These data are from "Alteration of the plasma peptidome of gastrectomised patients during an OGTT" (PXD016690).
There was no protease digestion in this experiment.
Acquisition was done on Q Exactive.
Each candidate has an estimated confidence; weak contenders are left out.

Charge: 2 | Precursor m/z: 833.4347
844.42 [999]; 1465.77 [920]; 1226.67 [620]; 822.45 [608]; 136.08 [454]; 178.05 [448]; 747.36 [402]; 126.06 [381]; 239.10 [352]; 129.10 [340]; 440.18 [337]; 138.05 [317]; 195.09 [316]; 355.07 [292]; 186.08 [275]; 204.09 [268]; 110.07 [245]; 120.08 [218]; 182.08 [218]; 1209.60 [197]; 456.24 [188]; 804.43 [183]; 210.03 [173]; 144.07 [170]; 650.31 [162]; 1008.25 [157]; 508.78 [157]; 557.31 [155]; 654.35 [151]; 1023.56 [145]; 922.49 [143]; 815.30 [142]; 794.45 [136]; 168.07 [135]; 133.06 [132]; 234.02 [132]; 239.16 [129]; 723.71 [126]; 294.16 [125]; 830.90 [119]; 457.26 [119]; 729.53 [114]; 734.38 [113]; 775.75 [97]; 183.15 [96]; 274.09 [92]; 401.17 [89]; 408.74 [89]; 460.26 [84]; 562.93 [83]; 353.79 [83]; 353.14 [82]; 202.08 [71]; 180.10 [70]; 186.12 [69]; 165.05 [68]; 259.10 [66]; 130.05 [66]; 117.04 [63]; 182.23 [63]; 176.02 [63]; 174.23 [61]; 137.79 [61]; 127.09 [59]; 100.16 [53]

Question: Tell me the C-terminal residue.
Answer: Y, tyrosine.

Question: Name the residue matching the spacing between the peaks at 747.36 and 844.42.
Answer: Between the peaks lies a gap of 97.06, matching proline (P), for which the residue mass is 97.05.

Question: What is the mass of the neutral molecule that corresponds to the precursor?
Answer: The expression (m/z − 1.00728) × 2 evaluates to 1664.855 Da.

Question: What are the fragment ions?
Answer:
y1	182.08
y2	239.10
y4	353.14
y5	440.18
y7	650.31
y8	747.36
y9	844.42
y15	1465.77
b6	654.35
b8	822.45
b9^2	460.26
b10^2	508.78
b11^2	557.31
b12	1226.67
b7-NH3	734.38
b8-H2O	804.43
a8	794.45
internal-SGG	202.08
internal-SGGG	259.10
immonium Y	136.08

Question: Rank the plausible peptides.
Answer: EAPSLRPAPPPISGGGY
Est. probability: 99%